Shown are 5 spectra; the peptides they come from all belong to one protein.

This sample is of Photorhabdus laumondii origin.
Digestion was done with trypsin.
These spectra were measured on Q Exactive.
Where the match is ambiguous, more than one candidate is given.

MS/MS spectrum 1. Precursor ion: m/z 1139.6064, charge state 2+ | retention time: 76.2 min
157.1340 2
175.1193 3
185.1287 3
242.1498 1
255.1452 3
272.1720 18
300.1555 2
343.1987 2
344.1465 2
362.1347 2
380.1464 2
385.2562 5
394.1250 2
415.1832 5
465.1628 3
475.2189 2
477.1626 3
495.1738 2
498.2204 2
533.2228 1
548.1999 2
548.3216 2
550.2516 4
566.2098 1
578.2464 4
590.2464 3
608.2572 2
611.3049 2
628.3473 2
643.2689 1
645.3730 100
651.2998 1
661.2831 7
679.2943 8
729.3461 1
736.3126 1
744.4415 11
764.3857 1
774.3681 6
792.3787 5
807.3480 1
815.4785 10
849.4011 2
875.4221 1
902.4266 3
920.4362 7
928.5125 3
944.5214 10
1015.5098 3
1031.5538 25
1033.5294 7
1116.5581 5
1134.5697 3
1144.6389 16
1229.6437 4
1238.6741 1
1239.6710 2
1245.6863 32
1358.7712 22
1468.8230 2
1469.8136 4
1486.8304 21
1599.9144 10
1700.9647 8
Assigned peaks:
157.1340	a2
175.1193	y1
185.1287	b2
242.1498	internal LQ
255.1452	y2-NH3
272.1720	y2
300.1555	b3
343.1987	internal TLQ
344.1465	internal LDD
362.1347	internal DYT-H2O
380.1464	internal DYT
385.2562	y3
394.1250	internal DDY
415.1832	b4
495.1738	internal DDYT
548.3216	y4
550.2516	a5
578.2464	b5
628.3473	y5-NH3
645.3730	y5
651.2998	a6
661.2831	b6-H2O
679.2943	b6
744.4415	y6
764.3857	a7
774.3681	b7-H2O
792.3787	b7
815.4785	y7
902.4266	b8-H2O
920.4362	b8
944.5214	y8
1015.5098	b9-H2O
1031.5538	y9
1033.5294	b9
1116.5581	b10-H2O
1134.5697	b10
1144.6389	y10
1229.6437	b11-H2O
1245.6863	y11
1358.7712	y12
1468.8230	y13-H2O
1469.8136	y13-NH3
1486.8304	y13
1599.9144	y14
1700.9647	y15
Top candidate: ALDDYTLQLTLSEAVPYLPR
Estimated probability: 0.99

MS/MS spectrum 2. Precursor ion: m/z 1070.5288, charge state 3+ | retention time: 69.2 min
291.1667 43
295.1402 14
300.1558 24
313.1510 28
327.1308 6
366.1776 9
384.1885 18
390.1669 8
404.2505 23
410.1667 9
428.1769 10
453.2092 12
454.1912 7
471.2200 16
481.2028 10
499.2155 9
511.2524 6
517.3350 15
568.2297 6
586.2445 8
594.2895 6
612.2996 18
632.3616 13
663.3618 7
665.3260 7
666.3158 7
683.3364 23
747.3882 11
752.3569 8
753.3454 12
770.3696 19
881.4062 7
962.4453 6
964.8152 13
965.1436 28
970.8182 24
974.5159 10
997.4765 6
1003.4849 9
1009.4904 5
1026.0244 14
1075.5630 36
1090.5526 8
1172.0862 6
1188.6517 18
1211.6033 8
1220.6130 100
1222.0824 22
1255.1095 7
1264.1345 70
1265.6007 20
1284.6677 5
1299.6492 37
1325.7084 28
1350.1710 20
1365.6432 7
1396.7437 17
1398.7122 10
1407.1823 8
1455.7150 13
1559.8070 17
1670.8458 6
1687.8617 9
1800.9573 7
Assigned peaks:
291.1667	y3
295.1402	internal PNT-H2O
300.1558	b3
313.1510	internal PNT
327.1308	internal DPN
384.1885	internal PNTA
390.1669	internal PYE
404.2505	y4
428.1769	internal DPNT
471.2200	internal PNTAS
511.2524	b5
517.3350	y5
594.2895	b6-H2O
612.2996	b6
632.3616	y6
663.3618	y12(2+)
665.3260	b7-H2O
666.3158	b7-NH3
683.3364	b7
747.3882	y7
752.3569	b8-H2O
753.3454	b8-NH3
770.3696	b8
970.8182	y26(3+)
974.5159	y9
1026.0244	y18(2+)
1075.5630	y10
1090.5526	y19(2+)
1172.0862	y20(2+)
1188.6517	y11
1211.6033	y21-H2O(2+)
1220.6130	y21(2+)
1255.1095	y22-H2O(2+)
1299.6492	y23(2+)
1325.7084	y12
1350.1710	y24(2+)
1396.7437	y13
1407.1823	y25(2+)
1455.7150	y26(2+)
1559.8070	y14
1670.8458	y15-NH3
1687.8617	y15
1800.9573	y16
Top candidate: LADPNTASPYESYLQYAHITNIDDIISGK
Estimated probability: 0.99

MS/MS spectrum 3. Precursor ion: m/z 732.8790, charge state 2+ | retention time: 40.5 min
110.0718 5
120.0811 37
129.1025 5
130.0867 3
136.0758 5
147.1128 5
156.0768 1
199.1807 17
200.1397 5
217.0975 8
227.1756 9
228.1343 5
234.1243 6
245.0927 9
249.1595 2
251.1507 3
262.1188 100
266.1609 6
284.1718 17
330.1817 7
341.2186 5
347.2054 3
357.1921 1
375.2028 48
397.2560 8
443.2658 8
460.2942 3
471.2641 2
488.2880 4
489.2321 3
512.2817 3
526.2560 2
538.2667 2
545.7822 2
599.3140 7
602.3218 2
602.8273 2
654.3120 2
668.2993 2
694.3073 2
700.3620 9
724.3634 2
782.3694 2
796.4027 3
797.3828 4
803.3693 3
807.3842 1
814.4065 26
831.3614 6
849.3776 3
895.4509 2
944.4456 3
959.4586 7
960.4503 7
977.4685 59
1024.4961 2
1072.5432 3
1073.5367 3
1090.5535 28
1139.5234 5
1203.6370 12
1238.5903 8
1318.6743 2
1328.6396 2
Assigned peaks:
110.0718	immonium H
120.0811	immonium F
129.1025	y1-H2O
130.0867	y1-NH3
136.0758	immonium Y
147.1128	y1
199.1807	internal LL-CO
200.1397	internal NL-CO
227.1756	internal LL
228.1343	internal NL
234.1243	a2
245.0927	b2-NH3
251.1507	internal LH
262.1188	b2
266.1609	y2-H2O
284.1718	y2
341.2186	internal NLL
347.2054	a3
357.1921	b3-H2O
375.2028	b3
397.2560	y3
460.2942	a4
471.2641	b4-NH3
488.2880	b4
512.2817	y4
545.7822	y9(2+)
599.3140	y5
602.3218	y10(2+)
602.8273	y10(2+) M+1
700.3620	y6
724.3634	prec-NH3(2+)
796.4027	y7-H2O
797.3828	y7-NH3
814.4065	y7
959.4586	y8-H2O
960.4503	y8-NH3
977.4685	y8
1072.5432	y9-H2O
1073.5367	y9-H2O M+1
1090.5535	y9
1203.6370	y10
Top candidate: FNLLYNTSDLHK
Estimated probability: 0.99

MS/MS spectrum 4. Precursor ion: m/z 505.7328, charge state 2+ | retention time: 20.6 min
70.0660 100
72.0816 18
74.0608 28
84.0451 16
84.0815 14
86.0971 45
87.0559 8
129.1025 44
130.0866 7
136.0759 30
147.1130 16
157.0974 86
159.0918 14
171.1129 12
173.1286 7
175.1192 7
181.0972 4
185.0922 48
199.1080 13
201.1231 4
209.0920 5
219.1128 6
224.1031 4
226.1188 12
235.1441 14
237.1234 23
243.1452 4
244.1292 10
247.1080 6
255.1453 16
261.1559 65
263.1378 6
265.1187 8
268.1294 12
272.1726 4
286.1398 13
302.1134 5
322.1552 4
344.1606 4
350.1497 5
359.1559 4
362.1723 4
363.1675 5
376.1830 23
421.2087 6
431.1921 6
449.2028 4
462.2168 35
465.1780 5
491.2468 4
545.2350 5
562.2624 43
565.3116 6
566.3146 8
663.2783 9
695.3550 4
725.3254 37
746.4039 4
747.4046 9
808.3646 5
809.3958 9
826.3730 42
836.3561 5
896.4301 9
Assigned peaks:
70.0660	immonium P
74.0608	immonium T
84.0815	immonium K-NH3
87.0559	immonium N
129.1025	y1-H2O
130.0866	y1-NH3
136.0759	immonium Y
147.1130	y1
157.0974	a2
159.0918	immonium W
171.1129	internal PT-CO
181.0972	internal PT-H2O
185.0922	b2
199.1080	internal PT
237.1234	internal TY-CO
243.1452	y2-H2O
244.1292	y2-NH3
247.1080	internal TY-H2O
261.1559	y2
265.1187	internal TY
268.1294	b3-H2O
286.1398	b3
302.1134	internal WD
322.1552	internal YW-CO
344.1606	internal PTY-H2O
350.1497	internal YW
359.1559	y3-NH3
362.1723	internal PTY
363.1675	y5(2+)
376.1830	y3
421.2087	a4
431.1921	b4-H2O
449.2028	b4
462.2168	y7(2+)
465.1780	internal YWD
545.2350	y4-NH3
562.2624	y4
663.2783	internal PTYWD
725.3254	y5
808.3646	y6-H2O
826.3730	y6
Top candidate: SPTYWDNK
Estimated probability: 0.99

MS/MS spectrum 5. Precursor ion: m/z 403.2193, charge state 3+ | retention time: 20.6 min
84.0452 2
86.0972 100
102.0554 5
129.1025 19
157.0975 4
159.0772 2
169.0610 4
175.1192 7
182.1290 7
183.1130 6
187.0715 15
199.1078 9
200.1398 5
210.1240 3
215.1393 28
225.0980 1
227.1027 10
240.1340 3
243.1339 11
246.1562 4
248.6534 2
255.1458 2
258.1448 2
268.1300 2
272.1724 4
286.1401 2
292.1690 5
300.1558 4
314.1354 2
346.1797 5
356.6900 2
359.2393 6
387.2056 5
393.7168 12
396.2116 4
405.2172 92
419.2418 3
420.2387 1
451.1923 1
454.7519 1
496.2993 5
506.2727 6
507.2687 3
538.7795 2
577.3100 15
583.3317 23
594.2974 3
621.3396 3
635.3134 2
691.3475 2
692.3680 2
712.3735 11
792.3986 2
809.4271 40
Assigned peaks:
84.0452	immonium E-H2O
86.0972	immonium L/I
102.0554	immonium E
129.1025	internal GV-CO
157.0975	internal GV
159.0772	internal EG-CO
169.0610	internal EG-H2O
175.1192	y1
187.0715	internal EG
199.1078	internal PE-CO
215.1393	a2
225.0980	internal SH
227.1027	internal PE
243.1339	b2
246.1562	y2
248.6534	y4(2+)
268.1300	internal EGV-H2O
286.1401	internal EGV
292.1690	y5(2+)
300.1558	b3
314.1354	internal PES
356.6900	y6(2+)
359.2393	y3
396.2116	y7-H2O(2+)
405.2172	y7(2+)
451.1923	internal PESH
454.7519	y8(2+)
496.2993	y4
538.7795	y10-H2O(2+)
583.3317	y5
635.3134	internal PESHLA
792.3986	y7-NH3
809.4271	y7
Top candidate: IEGVPESHLAR
Estimated probability: 0.99

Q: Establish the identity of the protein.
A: Periplasmic oligopeptide-binding protein OppA (oppA, A0A6L9JM17).

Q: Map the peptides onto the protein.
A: IEGVPESHLAR (59-69), LADPNTASPYESYLQYAHITNIDDIISGK (128-156), ALDDYTLQLTLSEAVPYLPR (166-185), SPTYWDNK (235-242), FNLLYNTSDLHK (390-401).

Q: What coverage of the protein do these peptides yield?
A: The covered part amounts to 80 of 546 residues (15%).